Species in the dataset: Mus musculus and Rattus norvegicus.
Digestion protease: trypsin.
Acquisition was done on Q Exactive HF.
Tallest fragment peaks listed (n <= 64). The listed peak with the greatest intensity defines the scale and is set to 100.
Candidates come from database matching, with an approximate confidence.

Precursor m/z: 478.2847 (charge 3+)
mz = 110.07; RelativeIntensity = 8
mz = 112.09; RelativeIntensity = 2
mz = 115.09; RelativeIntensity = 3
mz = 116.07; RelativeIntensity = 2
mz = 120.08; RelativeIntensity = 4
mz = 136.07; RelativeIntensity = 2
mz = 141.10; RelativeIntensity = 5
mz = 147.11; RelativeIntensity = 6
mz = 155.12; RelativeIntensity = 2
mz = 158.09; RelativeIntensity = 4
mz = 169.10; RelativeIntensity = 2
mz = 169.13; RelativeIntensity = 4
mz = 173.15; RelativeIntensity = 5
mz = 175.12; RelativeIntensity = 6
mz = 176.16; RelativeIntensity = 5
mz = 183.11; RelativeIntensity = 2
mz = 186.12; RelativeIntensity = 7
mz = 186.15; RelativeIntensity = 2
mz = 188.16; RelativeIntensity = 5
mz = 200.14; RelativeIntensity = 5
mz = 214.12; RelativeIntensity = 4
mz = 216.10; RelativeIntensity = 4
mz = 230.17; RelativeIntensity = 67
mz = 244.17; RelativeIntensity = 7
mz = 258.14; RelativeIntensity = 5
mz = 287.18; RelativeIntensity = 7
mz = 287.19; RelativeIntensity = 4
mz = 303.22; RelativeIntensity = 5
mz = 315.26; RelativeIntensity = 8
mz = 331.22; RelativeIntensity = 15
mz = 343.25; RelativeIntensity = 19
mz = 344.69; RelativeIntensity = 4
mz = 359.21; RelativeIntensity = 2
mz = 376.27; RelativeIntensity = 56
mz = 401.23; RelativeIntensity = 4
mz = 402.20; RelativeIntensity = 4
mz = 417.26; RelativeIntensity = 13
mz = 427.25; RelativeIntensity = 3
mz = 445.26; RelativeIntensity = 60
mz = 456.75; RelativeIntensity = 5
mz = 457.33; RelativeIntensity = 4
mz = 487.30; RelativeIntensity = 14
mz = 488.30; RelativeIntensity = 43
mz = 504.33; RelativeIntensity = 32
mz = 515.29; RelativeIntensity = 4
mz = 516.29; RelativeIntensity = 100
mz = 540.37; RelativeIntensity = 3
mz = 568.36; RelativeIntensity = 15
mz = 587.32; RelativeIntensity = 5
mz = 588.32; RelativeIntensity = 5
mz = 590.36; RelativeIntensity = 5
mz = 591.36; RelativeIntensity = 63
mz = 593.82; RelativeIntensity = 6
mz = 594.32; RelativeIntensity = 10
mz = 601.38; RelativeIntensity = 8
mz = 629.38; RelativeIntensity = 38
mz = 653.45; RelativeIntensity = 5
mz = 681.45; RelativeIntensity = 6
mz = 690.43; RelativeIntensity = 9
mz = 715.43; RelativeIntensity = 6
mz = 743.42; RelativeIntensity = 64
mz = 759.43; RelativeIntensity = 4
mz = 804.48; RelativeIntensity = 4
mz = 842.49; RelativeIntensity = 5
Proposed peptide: [TMT6plex]-TNALNVSQK[TMT6plex]
Reliability: 0.99
Modified residues: a TMT 6/10/11-plex tag on the N-terminus and a TMT 6/10/11-plex tag on K9 | Theoretical neutral mass: 1431.8451 Da | Precursor mass error: -9.0 ppm | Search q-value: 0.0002 | Observed mass: 1431.832 Da
Peak identities:
mz = 110.07; RelativeIntensity = 8; assignment = unassigned
mz = 112.09; RelativeIntensity = 2; assignment = unassigned
mz = 115.09; RelativeIntensity = 3; assignment = unassigned
mz = 116.07; RelativeIntensity = 2; assignment = unassigned
mz = 120.08; RelativeIntensity = 4; assignment = unassigned
mz = 136.07; RelativeIntensity = 2; assignment = unassigned
mz = 141.10; RelativeIntensity = 5; assignment = unassigned
mz = 147.11; RelativeIntensity = 6; assignment = unassigned
mz = 155.12; RelativeIntensity = 2; assignment = unassigned
mz = 158.09; RelativeIntensity = 4; assignment = unassigned
mz = 169.10; RelativeIntensity = 2; assignment = unassigned
mz = 169.13; RelativeIntensity = 4; assignment = unassigned
mz = 173.15; RelativeIntensity = 5; assignment = unassigned
mz = 175.12; RelativeIntensity = 6; assignment = unassigned
mz = 176.16; RelativeIntensity = 5; assignment = unassigned
mz = 183.11; RelativeIntensity = 2; assignment = unassigned
mz = 186.12; RelativeIntensity = 7; assignment = int. NV-CO
mz = 186.15; RelativeIntensity = 2; assignment = unassigned
mz = 188.16; RelativeIntensity = 5; assignment = unassigned
mz = 200.14; RelativeIntensity = 5; assignment = unassigned
mz = 214.12; RelativeIntensity = 4; assignment = int. NV
mz = 216.10; RelativeIntensity = 4; assignment = int. SQ
mz = 230.17; RelativeIntensity = 67; assignment = intact tag
mz = 244.17; RelativeIntensity = 7; assignment = unassigned
mz = 258.14; RelativeIntensity = 5; assignment = unassigned
mz = 287.18; RelativeIntensity = 7; assignment = unassigned
mz = 287.19; RelativeIntensity = 4; assignment = unassigned
mz = 303.22; RelativeIntensity = 5; assignment = a1
mz = 315.26; RelativeIntensity = 8; assignment = unassigned
mz = 331.22; RelativeIntensity = 15; assignment = b1
mz = 343.25; RelativeIntensity = 19; assignment = unassigned
mz = 344.69; RelativeIntensity = 4; assignment = unassigned
mz = 359.21; RelativeIntensity = 2; assignment = unassigned
mz = 376.27; RelativeIntensity = 56; assignment = y1
mz = 401.23; RelativeIntensity = 4; assignment = unassigned
mz = 402.20; RelativeIntensity = 4; assignment = unassigned
mz = 417.26; RelativeIntensity = 13; assignment = a2
mz = 427.25; RelativeIntensity = 3; assignment = b2-H2O
mz = 445.26; RelativeIntensity = 60; assignment = b2
mz = 456.75; RelativeIntensity = 5; assignment = unassigned
mz = 457.33; RelativeIntensity = 4; assignment = unassigned
mz = 487.30; RelativeIntensity = 14; assignment = y2-NH3
mz = 488.30; RelativeIntensity = 43; assignment = a3
mz = 504.33; RelativeIntensity = 32; assignment = y2
mz = 515.29; RelativeIntensity = 4; assignment = unassigned
mz = 516.29; RelativeIntensity = 100; assignment = b3
mz = 540.37; RelativeIntensity = 3; assignment = unassigned
mz = 568.36; RelativeIntensity = 15; assignment = unassigned
mz = 587.32; RelativeIntensity = 5; assignment = unassigned
mz = 588.32; RelativeIntensity = 5; assignment = unassigned
mz = 590.36; RelativeIntensity = 5; assignment = unassigned
mz = 591.36; RelativeIntensity = 63; assignment = y3
mz = 593.82; RelativeIntensity = 6; assignment = unassigned
mz = 594.32; RelativeIntensity = 10; assignment = unassigned
mz = 601.38; RelativeIntensity = 8; assignment = a4
mz = 629.38; RelativeIntensity = 38; assignment = b4
mz = 653.45; RelativeIntensity = 5; assignment = unassigned
mz = 681.45; RelativeIntensity = 6; assignment = unassigned
mz = 690.43; RelativeIntensity = 9; assignment = y4
mz = 715.43; RelativeIntensity = 6; assignment = a5
mz = 743.42; RelativeIntensity = 64; assignment = b5
mz = 759.43; RelativeIntensity = 4; assignment = unassigned
mz = 804.48; RelativeIntensity = 4; assignment = y5
mz = 842.49; RelativeIntensity = 5; assignment = b6